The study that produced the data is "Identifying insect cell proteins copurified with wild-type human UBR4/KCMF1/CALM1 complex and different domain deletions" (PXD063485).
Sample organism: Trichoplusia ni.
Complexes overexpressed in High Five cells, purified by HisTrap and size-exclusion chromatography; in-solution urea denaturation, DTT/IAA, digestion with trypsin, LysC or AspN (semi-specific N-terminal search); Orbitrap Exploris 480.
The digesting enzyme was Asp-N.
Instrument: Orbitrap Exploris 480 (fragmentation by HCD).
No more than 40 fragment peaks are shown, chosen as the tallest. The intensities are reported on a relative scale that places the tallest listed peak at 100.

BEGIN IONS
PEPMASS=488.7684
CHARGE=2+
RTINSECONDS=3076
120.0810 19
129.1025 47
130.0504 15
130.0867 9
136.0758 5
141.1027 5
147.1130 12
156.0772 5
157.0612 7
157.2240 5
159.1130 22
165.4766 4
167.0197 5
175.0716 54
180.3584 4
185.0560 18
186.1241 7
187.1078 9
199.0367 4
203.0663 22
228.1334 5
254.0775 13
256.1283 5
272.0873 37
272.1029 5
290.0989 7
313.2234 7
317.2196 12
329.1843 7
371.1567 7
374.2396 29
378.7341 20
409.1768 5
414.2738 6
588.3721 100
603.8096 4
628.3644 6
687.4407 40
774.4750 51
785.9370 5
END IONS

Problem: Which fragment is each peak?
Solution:
147.11  y1
317.22  y3
374.24  y4
588.37  y6
687.44  y7
774.48  y8
203.07  b2
290.10  b3
129.10  y1-H2O
130.09  y1-NH3
378.73  y8-H2O^2
185.06  b2-H2O
272.09  b3-H2O
371.16  b4-H2O
175.07  a2
159.11  internal SV-CO
187.11  internal SV
228.13  internal LGG
329.18  internal TLGG

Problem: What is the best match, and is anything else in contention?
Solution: DSSVTLGGIK (confidence 0.99)

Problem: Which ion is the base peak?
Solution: Ion: y6. m/z: 588.3721. Corresponds to the last 6 residues (TLGGIK), charge 1+.

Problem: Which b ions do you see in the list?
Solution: b2 and b3.

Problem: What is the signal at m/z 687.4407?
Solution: The signal at m/z 687.4407 corresponds to y7, namely the last 7 residues (VTLGGIK), charge 1+.